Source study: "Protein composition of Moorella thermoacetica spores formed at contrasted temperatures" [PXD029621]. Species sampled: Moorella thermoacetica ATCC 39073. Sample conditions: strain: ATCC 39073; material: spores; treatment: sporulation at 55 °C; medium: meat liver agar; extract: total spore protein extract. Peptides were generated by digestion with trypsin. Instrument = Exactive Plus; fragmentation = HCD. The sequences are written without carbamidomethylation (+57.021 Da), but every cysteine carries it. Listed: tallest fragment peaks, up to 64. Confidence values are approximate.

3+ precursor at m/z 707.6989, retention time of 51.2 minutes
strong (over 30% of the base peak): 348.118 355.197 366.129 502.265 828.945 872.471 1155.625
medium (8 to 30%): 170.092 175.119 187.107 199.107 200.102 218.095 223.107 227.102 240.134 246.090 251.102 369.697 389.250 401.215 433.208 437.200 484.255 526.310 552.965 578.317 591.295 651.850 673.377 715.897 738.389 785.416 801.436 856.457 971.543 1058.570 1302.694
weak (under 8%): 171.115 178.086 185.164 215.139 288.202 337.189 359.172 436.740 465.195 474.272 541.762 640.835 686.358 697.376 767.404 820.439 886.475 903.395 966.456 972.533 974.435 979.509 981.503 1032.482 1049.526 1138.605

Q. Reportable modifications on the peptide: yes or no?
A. No.

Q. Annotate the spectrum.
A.
ion	m/z
y1 +R	175.119
y2 +L	288.202
y3 +T	389.250
y4 +H	526.310
y5 +F	673.377
y5^2+	337.189
y6 +Q	801.436
y7 +A	872.471
y7^2+	436.740
y8 +V	971.543
y9 +S	1058.570
y10 +P	1155.625
y10^2+	578.317
y11 +F	1302.694
y11^2+	651.850
y12^2+ +K	715.897
y14^2+ +PE	828.945
y17^2+ +SDV	979.509
b2 +YS	251.102
b3 +D	366.129
b4 +V	465.195
b8	966.456
y10-NH3	1138.605
y14-NH3^2+	820.439
b3-H2O	348.118
a2	223.107
a4	437.200
internal-SV	187.107
internal-PE-CO	199.107
internal-AQ	200.102
internal-TL	215.139
internal-PE	227.102
internal-PEK	355.197
internal-PEKF	502.265

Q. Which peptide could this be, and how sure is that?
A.
1. YSDVPEKFPSVAQFHTLR, 0.99

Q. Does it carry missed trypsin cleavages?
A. After K7; 1 in total.

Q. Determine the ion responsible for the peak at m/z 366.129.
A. The m/z 366.129 peak is b3, meaning the first 3 residues (YSD), charge 1+.

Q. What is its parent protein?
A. Dissimilatory sulfite reductase alpha subunit (Moth_1601, Q2RI32), residues 119 to 136; number of other genes with the same peptide: 1.

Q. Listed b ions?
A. b2, b3, b4 and b8.